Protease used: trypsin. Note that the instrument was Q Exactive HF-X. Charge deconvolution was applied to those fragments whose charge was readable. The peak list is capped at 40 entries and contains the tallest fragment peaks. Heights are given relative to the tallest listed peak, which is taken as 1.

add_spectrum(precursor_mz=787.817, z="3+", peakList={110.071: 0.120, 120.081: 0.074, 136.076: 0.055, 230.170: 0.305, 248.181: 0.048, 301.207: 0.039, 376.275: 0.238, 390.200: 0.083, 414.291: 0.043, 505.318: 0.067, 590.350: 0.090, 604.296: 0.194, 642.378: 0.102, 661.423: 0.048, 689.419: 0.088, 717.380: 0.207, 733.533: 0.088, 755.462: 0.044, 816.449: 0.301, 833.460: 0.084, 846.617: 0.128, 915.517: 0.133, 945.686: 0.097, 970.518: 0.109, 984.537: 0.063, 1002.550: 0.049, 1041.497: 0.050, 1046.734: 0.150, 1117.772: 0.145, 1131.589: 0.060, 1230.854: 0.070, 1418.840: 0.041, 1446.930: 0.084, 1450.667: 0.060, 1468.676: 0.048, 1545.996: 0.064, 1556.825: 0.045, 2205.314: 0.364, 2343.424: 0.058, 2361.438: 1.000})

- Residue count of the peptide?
  The peptide is 15 residues long.

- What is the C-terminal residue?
  The residue is lysine (K).

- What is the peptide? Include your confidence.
  [TMT6plex]-C[Carbamidomethyl]VDLVVSELATVIK[TMT6plex]K[TMT6plex] (confident)

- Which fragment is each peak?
  230.170,whole tag
376.275,y1+
390.200,b1+
604.296,b3+
717.380,b4+
733.533,y2+
816.449,b5+
846.617,y3+
915.517,b6+
945.686,y4+
984.537,b7-H2O+
1002.550,b7+
1046.734,y5+
1117.772,y6+
1131.589,b8+
1230.854,y7+
1446.930,y9+
1545.996,y10+
2361.438,p+